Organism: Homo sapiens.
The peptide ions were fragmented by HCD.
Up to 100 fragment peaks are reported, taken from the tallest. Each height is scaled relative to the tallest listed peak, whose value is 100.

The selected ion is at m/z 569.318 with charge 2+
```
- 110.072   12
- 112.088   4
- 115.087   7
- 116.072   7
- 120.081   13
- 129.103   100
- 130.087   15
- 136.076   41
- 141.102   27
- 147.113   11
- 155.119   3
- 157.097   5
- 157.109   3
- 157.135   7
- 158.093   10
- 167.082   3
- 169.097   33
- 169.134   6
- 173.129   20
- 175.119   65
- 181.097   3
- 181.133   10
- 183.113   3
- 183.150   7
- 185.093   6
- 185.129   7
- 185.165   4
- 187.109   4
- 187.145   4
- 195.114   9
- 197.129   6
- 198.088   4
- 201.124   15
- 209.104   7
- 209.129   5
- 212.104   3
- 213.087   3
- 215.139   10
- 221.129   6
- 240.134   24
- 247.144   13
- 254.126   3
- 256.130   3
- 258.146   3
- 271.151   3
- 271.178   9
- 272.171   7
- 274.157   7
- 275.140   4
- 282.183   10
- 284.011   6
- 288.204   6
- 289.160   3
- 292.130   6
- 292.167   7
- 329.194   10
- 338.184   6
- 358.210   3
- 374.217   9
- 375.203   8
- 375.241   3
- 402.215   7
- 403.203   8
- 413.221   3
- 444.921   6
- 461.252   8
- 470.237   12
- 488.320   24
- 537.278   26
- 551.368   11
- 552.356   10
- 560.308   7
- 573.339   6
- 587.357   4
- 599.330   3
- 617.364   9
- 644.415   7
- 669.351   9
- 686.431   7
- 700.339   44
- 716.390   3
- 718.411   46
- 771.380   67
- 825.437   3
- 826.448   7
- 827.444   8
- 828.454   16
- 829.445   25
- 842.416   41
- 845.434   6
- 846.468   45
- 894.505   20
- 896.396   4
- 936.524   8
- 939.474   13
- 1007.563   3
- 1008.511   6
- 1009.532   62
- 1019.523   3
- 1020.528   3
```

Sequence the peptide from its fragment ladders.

The precursor is at m/z 569.318, its charge is 2+, and its neutral mass is 1136.621 Da.

Start at 19.018 (water plus a proton) and follow the y series from the C-terminus:
y1 175.119: +156.101 = R
y2 288.204: +113.085 = L/I
y4 488.320: +200.116 = tentatively L/I + S, or T + V, order unknown
y5 617.364: +129.044 = E
y6 718.411: +101.047 = T
y7 846.468: +128.057 = Q
y8 1009.532: +163.064 = Y
Subtract the last y ion from the whole peptide (MH+): 128.10 = K

Partial sequence: KYQTE[gap 200.116]LR. L = Leu or Ile.

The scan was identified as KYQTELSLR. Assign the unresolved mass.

LS accounts for the 200.116 gap (calc. 200.116).
Its calculated mass is 1136.619 Da, and the precursor gives 1136.621.

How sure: very strong, 99%
Assignments: 175.119 -> y1, 288.204 -> y2, 488.320 -> y4, 617.364 -> y5, 718.411 -> y6, 846.468 -> y7, 1009.532 -> y8, 292.167 -> b2, 157.109 -> y1-H2O, 158.093 -> y1-NH3, 271.178 -> y2-NH3, 358.210 -> y3-NH3, 828.454 -> y7-H2O, 829.445 -> y7-NH3, 274.157 -> b2-H2O, 275.140 -> b2-NH3, 402.215 -> b3-H2O, 403.203 -> b3-NH3, 560.308 -> precursor-H2O²⁺, 112.088 -> immonium R-NH3, 136.076 -> immonium Y